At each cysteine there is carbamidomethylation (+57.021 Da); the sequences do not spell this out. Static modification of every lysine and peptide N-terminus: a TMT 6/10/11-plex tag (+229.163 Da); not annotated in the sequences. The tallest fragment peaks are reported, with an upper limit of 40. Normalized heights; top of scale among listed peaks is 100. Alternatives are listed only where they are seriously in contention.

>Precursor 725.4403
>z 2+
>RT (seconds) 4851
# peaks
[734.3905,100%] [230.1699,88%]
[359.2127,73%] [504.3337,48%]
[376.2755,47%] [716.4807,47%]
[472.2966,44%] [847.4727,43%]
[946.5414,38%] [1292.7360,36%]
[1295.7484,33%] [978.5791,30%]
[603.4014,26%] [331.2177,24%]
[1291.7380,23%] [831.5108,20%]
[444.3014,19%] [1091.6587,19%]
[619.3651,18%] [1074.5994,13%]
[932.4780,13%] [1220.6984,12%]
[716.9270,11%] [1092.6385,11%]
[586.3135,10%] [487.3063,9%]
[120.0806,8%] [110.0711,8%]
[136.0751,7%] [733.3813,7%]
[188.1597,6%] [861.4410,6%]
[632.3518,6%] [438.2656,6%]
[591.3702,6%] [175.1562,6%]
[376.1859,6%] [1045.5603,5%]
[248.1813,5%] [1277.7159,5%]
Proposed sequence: EIFDLVQK 99%
PTMs: only the fixed ones
Chemical formula: C62[13C]8H114N12[15N]2O18
Intensity explained: 78%
Bonds covered: 7 of 7
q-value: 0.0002
Protein's organism: Mus musculus
Annotation:
mz,ion
376.2755,y1
504.3337,y2
603.4014,y3
716.4807,y4
831.5108,y5
978.5791,y6
1091.6587,y7
359.2127,b1
472.2966,b2
619.3651,b3
734.3905,b4
847.4727,b5
946.5414,b6
1074.5994,b7
487.3063,y2-NH3
331.2177,a1
444.3014,a2
591.3702,a3
716.9270,precursor-NH3^2+
376.1859,internal-IFD
120.0806,F immonium
230.1699,intact tag

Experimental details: Species in the dataset: Homo sapiens and Mus musculus. Sample conditions: method: TMT isobaric labelling, high pH reversed-phase fractionation, nanoLC-MS/MS DDA; fraction: fraction 3. Digestion was done with trypsin. Fragmentation used: HCD.